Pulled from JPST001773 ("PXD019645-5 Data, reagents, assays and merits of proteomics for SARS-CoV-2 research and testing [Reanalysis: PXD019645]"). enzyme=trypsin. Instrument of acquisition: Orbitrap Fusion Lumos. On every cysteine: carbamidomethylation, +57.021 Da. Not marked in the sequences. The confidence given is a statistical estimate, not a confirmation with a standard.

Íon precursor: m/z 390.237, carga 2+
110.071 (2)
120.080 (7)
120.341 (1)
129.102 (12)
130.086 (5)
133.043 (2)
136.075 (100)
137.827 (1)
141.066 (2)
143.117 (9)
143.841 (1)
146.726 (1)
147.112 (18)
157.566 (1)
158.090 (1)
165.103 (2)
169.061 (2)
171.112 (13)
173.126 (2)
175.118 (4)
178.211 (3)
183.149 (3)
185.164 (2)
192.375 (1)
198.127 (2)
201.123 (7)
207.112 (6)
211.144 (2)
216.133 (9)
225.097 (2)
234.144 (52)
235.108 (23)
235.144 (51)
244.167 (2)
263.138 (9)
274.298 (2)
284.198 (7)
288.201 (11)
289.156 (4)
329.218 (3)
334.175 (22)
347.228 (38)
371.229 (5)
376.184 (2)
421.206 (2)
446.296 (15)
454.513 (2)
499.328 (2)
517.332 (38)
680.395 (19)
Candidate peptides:
1) VYAVLSK - near certain
Modifications: none | Molecular formula: C37H62N8O10 | Cleavages seen: 6 of 6 | Neutral mass: 778.459 Da | Order taken from the database: none
Ions assigned:
ion	m/z
y1-H2O	129.102
y1-NH3	130.086
imm. Y	136.075
AV-CO internal	143.117
y1	147.112
AV internal	171.112
LS-CO internal	173.126
LS internal	201.123
YA-CO internal	207.112
y2-H2O	216.133
y2	234.144
YA internal	235.108
a2	235.144
b2	263.138
AVL internal	284.198
y3-H2O	329.218
b3	334.175
y3	347.228
AVLS internal	371.229
y4	446.296
y5	517.332
y6	680.395